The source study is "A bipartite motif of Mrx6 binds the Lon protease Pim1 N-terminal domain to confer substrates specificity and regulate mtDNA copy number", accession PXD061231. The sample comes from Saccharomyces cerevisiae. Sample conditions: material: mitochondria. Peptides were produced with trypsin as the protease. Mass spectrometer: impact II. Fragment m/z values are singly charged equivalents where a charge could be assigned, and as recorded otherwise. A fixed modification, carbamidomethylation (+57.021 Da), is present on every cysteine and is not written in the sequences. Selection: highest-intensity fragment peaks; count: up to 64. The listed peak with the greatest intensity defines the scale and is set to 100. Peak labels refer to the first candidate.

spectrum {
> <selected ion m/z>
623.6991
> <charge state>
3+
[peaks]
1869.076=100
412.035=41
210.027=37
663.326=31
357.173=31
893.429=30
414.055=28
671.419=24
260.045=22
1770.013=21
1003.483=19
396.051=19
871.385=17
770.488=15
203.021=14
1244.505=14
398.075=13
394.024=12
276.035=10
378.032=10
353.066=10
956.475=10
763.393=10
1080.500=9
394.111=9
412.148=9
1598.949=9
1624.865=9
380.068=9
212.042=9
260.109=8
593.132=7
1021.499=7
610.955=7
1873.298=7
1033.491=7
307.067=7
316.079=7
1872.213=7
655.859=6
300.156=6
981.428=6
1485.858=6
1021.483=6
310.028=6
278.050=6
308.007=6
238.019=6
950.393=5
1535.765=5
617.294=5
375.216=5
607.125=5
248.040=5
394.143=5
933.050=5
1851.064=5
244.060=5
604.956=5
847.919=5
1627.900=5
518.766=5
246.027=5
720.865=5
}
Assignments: 956.475 b9, 1485.858 y13, 1598.949 y14, 1770.013 y16, 1869.076 prec
Ranking:
1. VGNIAREESVILKELAK (good)
Modified residues: none
Calculated mass: 1868.0731 Da
Error: +1.3 ppm
Share of listed intensity explained: 18%
Cleavages seen: 4 of 16